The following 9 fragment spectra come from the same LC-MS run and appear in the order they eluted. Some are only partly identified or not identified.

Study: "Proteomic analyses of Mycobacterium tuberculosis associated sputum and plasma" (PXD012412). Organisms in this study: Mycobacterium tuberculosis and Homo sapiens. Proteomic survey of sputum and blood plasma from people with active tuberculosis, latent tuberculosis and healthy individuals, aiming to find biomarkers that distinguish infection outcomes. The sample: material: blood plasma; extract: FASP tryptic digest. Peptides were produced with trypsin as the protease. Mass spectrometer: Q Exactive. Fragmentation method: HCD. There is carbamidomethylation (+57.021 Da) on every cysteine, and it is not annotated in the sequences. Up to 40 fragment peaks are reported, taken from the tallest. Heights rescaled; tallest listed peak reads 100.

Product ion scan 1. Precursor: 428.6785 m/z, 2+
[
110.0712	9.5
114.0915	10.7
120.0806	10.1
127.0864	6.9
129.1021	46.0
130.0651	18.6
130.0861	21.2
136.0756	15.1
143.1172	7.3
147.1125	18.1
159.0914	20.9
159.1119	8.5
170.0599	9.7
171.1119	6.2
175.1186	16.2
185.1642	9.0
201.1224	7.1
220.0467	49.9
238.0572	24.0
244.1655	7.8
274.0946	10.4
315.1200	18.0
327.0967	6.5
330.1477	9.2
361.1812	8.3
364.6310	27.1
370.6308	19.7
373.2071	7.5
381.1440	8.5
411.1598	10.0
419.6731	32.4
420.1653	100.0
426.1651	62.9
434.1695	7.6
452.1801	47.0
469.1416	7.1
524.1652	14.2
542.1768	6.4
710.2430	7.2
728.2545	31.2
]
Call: none found

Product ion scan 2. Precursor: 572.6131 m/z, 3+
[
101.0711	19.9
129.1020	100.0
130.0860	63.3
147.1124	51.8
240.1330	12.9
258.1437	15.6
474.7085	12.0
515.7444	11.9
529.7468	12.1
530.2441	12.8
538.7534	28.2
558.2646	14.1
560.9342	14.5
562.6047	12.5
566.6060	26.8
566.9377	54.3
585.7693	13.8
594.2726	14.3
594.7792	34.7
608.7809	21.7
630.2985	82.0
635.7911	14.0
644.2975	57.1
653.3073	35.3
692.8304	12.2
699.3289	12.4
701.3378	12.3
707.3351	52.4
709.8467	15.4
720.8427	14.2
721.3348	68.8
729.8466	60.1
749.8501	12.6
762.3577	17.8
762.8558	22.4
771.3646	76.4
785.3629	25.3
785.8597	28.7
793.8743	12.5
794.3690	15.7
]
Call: unassigned

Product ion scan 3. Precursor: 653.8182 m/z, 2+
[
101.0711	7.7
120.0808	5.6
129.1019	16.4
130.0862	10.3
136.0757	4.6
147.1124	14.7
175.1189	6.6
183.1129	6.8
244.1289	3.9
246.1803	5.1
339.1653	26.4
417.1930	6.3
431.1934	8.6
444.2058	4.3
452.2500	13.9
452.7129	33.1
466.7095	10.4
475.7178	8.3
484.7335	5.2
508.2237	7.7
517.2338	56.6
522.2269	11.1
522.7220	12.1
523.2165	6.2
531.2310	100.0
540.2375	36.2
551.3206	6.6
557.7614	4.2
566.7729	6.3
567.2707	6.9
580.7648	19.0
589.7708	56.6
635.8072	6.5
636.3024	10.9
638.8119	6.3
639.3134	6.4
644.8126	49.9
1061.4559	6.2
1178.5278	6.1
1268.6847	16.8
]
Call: unassigned

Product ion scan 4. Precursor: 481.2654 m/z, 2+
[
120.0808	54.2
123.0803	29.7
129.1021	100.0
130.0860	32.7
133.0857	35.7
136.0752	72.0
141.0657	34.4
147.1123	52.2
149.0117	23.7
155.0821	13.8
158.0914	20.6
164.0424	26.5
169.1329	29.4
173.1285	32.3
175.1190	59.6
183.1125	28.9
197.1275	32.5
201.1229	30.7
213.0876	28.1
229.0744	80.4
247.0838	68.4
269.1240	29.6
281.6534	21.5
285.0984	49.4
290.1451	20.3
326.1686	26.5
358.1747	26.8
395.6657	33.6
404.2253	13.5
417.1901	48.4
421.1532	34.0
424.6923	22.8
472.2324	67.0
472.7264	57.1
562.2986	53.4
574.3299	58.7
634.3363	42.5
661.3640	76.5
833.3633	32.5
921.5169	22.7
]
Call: no reliable match

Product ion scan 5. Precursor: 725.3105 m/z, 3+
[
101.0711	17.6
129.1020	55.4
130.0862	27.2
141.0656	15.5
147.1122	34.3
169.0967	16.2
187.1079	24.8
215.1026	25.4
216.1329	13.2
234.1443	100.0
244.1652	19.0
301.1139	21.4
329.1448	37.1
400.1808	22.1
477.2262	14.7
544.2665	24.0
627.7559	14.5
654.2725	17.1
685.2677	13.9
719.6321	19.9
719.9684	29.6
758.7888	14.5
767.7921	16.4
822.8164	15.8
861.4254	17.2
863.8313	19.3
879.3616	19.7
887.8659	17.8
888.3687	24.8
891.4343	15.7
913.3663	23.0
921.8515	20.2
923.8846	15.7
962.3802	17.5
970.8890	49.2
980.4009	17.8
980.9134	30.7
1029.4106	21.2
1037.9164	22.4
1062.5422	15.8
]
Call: VDNALQSGNSQESVTEQDSK with a potassium ion in place of a proton (+37.956 Da); the site is not settled
Conf.: 40%
Other candidates: none
Peaks accounted for: 147.11 -> y1; 234.14 -> y2; 477.23 -> y4; 887.87 -> y16++; 980.40 -> y18++; 1037.92 -> y19++; 215.10 -> b2; 329.14 -> b3; 400.18 -> b4; 129.10 -> y1-H2O; 130.09 -> y1-NH3; 216.13 -> y2-H2O; 758.79 -> y14-NH3++; 822.82 -> y15-NH3++; 879.36 -> y16-NH3++; 1029.41 -> y19-NH3++; 187.11 -> a2; 719.63 -> precursor-NH3+++; 301.11 -> DNA internal; 101.07 -> imm(Q); 719.97 -> precursor-NH3+++ isotope; 888.37 -> y16++ isotope

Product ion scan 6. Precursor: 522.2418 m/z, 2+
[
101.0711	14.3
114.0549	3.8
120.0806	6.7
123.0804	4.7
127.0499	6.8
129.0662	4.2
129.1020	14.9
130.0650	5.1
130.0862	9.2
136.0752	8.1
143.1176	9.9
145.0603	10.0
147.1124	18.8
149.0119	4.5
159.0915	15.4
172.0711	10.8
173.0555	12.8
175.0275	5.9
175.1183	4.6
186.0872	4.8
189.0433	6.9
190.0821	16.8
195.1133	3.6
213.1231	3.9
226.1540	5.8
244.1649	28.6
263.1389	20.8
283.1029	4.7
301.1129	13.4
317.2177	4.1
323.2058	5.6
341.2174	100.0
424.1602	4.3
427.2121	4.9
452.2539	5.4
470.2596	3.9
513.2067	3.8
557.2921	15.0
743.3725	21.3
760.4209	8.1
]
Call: N(+0.98)GQWSEPPK
Conf.: 98%
Other candidates: none
Peaks accounted for: 147.11 -> y1; 244.16 -> y2; 341.22 -> y3; 470.26 -> y4; 557.29 -> y5; 743.37 -> y6; 173.06 -> b2; 301.11 -> b3; 129.10 -> y1-H2O; 130.09 -> y1-NH3; 226.15 -> y2-H2O; 323.21 -> y3-H2O; 452.25 -> y4-H2O; 427.21 -> y7-H2O++; 283.10 -> b3-H2O; 145.06 -> a2; 186.09 -> GQ internal; 195.11 -> PP internal; 101.07 -> imm(Q); 159.09 -> imm(W)

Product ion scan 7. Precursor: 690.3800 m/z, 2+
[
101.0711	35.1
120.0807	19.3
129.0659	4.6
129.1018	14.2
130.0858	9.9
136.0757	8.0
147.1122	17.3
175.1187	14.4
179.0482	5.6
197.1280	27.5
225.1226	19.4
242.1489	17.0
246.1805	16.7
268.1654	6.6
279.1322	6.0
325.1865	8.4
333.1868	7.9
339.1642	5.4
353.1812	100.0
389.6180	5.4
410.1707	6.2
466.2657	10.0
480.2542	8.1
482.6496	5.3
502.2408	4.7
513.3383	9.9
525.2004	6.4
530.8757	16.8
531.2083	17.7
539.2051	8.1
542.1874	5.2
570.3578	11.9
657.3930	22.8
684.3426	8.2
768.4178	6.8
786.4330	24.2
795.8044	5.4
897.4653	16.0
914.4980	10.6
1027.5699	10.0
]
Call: QLQ(-17.03)LSEVPVLDR
Conf.: 30%
Other candidates: none
Peaks accounted for: 175.12 -> y1; 914.50 -> y8; 1027.57 -> y9; 242.15 -> b2; 353.18 -> b3; 466.27 -> b4; 897.47 -> y8-NH3; 225.12 -> b2-NH3; 101.07 -> a1; 325.19 -> a3; 197.13 -> VP internal

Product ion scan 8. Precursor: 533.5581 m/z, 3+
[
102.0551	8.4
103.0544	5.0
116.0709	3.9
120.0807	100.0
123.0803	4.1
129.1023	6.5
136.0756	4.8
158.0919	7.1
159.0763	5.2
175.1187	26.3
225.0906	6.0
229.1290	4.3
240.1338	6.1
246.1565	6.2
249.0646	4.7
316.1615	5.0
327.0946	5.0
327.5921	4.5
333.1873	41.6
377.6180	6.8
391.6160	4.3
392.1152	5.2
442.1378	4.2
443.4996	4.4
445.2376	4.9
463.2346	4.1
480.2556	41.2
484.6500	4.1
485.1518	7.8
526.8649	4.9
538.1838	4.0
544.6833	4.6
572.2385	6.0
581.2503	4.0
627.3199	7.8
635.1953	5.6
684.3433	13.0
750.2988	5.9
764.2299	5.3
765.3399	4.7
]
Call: VAQLEAQCQEPCK and a calcium ion in place of two protons (+37.947 Da), position not fixed by the fragments
Conf.: 40%
Other candidates: TGGCTGTPNSCATSAR via the M+1 peak (prob. 10%)
Different peptides fit this precursor.
Peaks accounted for (top candidate): 750.30 -> y12++; 129.10 -> y1-H2O; 102.06 -> imm(E)

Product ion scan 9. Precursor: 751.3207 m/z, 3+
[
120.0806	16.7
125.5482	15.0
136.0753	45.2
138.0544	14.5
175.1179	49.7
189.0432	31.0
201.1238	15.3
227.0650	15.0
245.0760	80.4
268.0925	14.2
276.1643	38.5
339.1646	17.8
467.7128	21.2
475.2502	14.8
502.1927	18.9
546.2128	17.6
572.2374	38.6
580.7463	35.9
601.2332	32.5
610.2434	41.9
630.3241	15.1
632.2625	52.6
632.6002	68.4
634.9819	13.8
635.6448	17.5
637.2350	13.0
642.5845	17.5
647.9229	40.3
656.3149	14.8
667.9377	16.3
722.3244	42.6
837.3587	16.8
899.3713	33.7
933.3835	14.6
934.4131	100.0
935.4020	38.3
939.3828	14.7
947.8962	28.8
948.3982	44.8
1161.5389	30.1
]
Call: EDIPPADLSDQVPDTESETR + a calcium ion in place of two protons (+37.947 Da) (site open)
Conf.: 40%
Other candidates: none
Peaks accounted for: 175.12 -> y1; 276.16 -> y2; 722.32 -> y6; 837.36 -> y7; 934.41 -> y8; 467.71 -> y8++; 1161.54 -> y10; 899.37 -> y16++; 947.90 -> y17++; 245.08 -> b2; 939.38 -> y17-NH3++; 227.07 -> b2-H2O; 948.40 -> y17++ isotope